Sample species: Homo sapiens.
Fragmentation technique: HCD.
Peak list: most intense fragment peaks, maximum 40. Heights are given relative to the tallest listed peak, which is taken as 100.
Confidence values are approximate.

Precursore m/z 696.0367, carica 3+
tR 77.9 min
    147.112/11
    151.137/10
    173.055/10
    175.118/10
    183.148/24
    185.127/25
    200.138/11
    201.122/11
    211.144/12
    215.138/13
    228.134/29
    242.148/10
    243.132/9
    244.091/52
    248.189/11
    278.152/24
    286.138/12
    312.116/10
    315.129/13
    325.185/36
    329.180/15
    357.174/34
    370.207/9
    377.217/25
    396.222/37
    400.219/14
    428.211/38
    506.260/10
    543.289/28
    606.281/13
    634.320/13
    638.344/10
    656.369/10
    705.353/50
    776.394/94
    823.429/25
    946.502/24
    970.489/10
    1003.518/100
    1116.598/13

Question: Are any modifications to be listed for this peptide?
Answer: No, nothing to report.

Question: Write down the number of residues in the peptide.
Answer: 21 residues.

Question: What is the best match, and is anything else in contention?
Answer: AGDLAPINAFIGGLAAQEVMK (confident, 99%)

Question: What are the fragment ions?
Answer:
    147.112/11 [y1]
    151.137/10 [none]
    173.055/10 [internal-GD]
    175.118/10 [none]
    183.148/24 [internal-PI-28]
    185.127/25 [internal-LA]
    200.138/11 [internal-IN-28]
    201.122/11 [none]
    211.144/12 [internal-PI]
    215.138/13 [none]
    228.134/29 [internal-IN]
    242.148/10 [internal-GLA]
    243.132/9 [none]
    244.091/52 [b3]
    248.189/11 [none]
    278.152/24 [y2]
    286.138/12 [internal-GDL]
    312.116/10 [none]
    315.129/13 [none]
    325.185/36 [internal-PIN]
    329.180/15 [a4]
    357.174/34 [b4]
    370.207/9 [none]
    377.217/25 [y3]
    396.222/37 [internal-APIN]
    400.219/14 [a5]
    428.211/38 [b5]
    506.260/10 [y4]
    543.289/28 [internal-PINAF]
    606.281/13 [none]
    634.320/13 [y5]
    638.344/10 [b7]
    656.369/10 [internal-PINAFI]
    705.353/50 [y6]
    776.394/94 [y7]
    823.429/25 [b9]
    946.502/24 [y9]
    970.489/10 [b10]
    1003.518/100 [y10]
    1116.598/13 [y11]

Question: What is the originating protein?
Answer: Ubiquitin-like modifier-activating enzyme 1 (UBA1, P22314), residues 391 to 411.